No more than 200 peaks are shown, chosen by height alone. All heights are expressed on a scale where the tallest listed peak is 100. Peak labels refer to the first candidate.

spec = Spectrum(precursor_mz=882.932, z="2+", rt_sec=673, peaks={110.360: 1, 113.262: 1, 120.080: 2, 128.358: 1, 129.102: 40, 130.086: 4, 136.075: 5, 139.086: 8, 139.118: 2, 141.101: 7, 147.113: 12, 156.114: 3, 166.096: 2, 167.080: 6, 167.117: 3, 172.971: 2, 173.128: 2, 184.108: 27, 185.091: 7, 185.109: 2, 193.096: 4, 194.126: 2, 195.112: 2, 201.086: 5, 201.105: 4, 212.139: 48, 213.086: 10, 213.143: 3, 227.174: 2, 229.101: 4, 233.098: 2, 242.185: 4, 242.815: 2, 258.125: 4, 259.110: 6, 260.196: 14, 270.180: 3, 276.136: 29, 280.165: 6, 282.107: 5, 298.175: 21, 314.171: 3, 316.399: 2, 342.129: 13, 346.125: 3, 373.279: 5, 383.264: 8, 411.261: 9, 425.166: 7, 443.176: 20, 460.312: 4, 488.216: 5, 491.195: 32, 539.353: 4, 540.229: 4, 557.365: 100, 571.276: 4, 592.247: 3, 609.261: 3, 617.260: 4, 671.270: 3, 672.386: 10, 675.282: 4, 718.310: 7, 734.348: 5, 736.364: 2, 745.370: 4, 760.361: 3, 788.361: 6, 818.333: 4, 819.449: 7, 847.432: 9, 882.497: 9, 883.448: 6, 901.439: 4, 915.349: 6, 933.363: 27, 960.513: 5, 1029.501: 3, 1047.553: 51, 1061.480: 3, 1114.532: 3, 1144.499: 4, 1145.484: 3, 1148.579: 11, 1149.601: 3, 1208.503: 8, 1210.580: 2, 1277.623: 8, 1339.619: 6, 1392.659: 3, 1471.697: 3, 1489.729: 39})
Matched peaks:
- 147.113: y1+
- 260.196: y2+
- 373.279: y3+
- 460.312: y4+
- 557.365: y5+
- 672.386: y6+
- 819.449: y7+
- 1047.553: y9+
- 1148.579: y10+
- 1277.623: y11+
- 1392.659: y12+
- 1489.729: y13+
- 745.370: y13++
- 276.136: b2+
- 488.216: b4+
- 617.260: b5+
- 718.310: b6+
- 1208.503: b10+
- 129.102: y1-H2O+
- 130.086: y1-NH3+
- 242.185: y2-H2O+
- 539.353: y5-H2O+
- 1471.697: y13-H2O+
- 736.364: y13-H2O++
- 212.139: b2-CH4SO+
- 258.125: b2-H2O+
- 259.110: b2-NH3+
- 1144.499: b10-CH4SO+
- 167.080: PS-H2O internal
- 185.091: PS internal
- 201.105: PM-CO internal
- 213.086: PD internal
- 227.174: LL internal
- 229.101: PM internal
- 280.165: PSL-H2O internal
- 298.175: PSL internal
- 342.129: PDE internal
- 346.125: DET internal
- 411.261: PSLL internal
- 443.176: PDET internal
- 491.195: PMFD internal
- 540.229: PDETP internal
- 671.270: PDETPM internal
- 675.282: PMFDPS internal
- 120.080: immonium F
- 213.143: b2-CH4SO+ 13C
Best candidate: M(ox)KPDETPMFDPSLLK (prob. 99%)
Modified residues: oxidation on M1 | Monoisotopic mass: 1763.8474 Da | Bonds covered: 12 of 14

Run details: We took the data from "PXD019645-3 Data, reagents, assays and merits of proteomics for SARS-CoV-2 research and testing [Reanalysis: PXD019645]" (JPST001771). The digesting enzyme was trypsin. The instrument in this experiment was Orbitrap Fusion Lumos.